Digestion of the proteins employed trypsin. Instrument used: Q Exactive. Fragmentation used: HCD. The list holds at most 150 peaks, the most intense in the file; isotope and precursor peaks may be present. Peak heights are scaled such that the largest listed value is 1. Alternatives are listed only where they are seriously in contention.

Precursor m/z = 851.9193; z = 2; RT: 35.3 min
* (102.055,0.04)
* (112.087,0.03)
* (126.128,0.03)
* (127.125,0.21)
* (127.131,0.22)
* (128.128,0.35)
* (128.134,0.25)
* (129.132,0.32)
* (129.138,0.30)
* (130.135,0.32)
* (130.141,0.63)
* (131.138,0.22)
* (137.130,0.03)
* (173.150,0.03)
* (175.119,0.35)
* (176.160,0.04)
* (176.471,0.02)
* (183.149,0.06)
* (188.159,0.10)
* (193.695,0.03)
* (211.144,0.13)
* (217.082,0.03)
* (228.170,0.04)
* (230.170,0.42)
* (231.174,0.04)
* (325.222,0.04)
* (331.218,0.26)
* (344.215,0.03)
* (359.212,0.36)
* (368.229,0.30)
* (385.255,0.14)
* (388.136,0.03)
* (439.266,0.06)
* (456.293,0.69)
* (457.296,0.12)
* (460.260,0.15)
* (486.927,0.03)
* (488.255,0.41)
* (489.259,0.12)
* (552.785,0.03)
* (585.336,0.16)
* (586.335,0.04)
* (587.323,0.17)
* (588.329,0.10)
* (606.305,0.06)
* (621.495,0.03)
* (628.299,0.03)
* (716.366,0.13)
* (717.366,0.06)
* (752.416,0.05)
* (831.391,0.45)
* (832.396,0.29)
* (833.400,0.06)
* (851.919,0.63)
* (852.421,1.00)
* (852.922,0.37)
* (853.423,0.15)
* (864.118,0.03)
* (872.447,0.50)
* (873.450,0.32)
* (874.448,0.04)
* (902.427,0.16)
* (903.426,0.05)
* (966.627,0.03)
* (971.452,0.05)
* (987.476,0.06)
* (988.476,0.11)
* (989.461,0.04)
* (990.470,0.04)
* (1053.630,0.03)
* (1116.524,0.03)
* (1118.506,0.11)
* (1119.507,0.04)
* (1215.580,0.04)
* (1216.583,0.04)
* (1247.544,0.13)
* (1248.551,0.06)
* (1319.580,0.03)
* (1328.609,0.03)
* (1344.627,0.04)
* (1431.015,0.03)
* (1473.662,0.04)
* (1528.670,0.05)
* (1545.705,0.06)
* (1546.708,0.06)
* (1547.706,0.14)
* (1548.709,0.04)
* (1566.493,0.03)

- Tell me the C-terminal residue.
  Arginine (R)

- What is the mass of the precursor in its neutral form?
  That works out to 1701.824 Da: (m/z − 1.00728) × 2.

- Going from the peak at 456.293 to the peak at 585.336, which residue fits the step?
  The gap is 129.043, which matches glutamate (E), residue mass 129.043.

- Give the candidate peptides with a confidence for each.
  (+229.16)-EEVEDASEEAPLR
Probability correct: 0.99

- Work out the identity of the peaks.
  852.421 -> precursor^2+ iso1 | 456.293 -> y4 | 851.919 -> precursor^2+ | 130.141 -> tag reporter | 872.447 -> y8 | 831.391 -> b5 | 230.170 -> cleaved tag | 488.255 -> b2 | 852.922 -> precursor^2+ iso2 | 359.212 -> b1 | 175.119 -> y1 | 128.128 -> tag reporter | 130.135 -> tag reporter | 873.450 -> y8 iso1 | 129.132 -> tag reporter | 368.229 -> y3-17 | 129.138 -> tag reporter | 832.396 -> b5 iso1 | 331.218 -> a1 | 128.134 -> tag reporter | 127.131 -> tag reporter | 131.138 -> tag reporter | 127.125 -> tag reporter | 587.323 -> b3 | 585.336 -> y5 | 902.427 -> b6 | 853.423 -> precursor^2+ iso3 | 460.260 -> a2 | 385.255 -> y3 | 716.366 -> b4 | 1247.544 -> b9 | 211.144 -> internal PL | 457.296 -> y4 iso1 | 489.259 -> b2 iso1 | 1118.506 -> b8 | 588.329 -> b3 iso1 | 1248.551 -> b9 iso1 | 183.149 -> internal PL-28 | 717.366 -> b4 iso1 | 439.266 -> y4-17 | 987.476 -> y9 | 833.400 -> b5 iso2 | 971.452 -> b7-18 | 903.426 -> b6 iso1 | 1119.507 -> b8 iso1 | 102.055 -> immonium E | 1215.580 -> y11 | 586.335 -> y5 iso1 | 989.461 -> b7 | 990.470 -> b7 iso1 | 1344.627 -> y12 | 874.448 -> y8 iso2 | 1216.583 -> y11 iso1 | 231.174 -> cleaved tag iso1 | 126.128 -> tag reporter | 217.082 -> internal SE | 1116.524 -> y10 | 112.087 -> immonium R-17

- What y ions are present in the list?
  y1, y3, y4, y5, y8, y9, y10, y11 and y12.

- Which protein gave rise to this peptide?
  Isoform 2 of Sarcalumenin (Srl, Q7TQ48-1), residues 458 to 470.